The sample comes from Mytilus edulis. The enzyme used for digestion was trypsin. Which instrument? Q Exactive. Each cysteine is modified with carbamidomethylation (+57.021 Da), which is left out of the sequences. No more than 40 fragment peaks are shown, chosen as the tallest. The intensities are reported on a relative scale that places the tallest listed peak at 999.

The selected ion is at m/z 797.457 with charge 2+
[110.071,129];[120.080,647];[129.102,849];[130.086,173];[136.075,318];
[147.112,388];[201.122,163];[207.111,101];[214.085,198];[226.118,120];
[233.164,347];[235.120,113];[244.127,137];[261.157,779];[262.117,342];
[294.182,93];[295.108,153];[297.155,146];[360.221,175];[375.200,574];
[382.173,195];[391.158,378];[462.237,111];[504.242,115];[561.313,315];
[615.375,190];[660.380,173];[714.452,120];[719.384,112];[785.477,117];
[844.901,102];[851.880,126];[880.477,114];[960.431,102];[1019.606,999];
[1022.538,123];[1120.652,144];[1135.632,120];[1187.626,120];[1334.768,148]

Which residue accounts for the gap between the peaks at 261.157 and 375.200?
The gap is 114.043, which matches asparagine (N), residue mass 114.043.

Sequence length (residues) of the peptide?
Residues: 15.

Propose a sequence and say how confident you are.
1. IFNVTPHAVGVVVNK	almost certain

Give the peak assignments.
* 147.112 = y(1) +K
* 360.221 = y(3) +VN
* 615.375 = y(6) +GVV
* 714.452 = y(7) +V
* 785.477 = y(8) +A
* 1019.606 = y(10) +PH
* 1120.652 = y(11) +T
* 261.157 = b(2) +IF
* 375.200 = b(3) +N
* 880.477 = b(8)
* 1135.632 = b(11) +VGV
* 129.102 = y(1)-H2O
* 130.086 = y(1)-NH3
* 244.127 = y(2)-NH3
* 233.164 = a(2)
* 201.122 = internal-VT
* 262.117 = internal-FN
* 561.313 = internal-PHAVGV
* 110.071 = imm H
* 120.080 = imm F

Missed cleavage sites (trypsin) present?
There are none.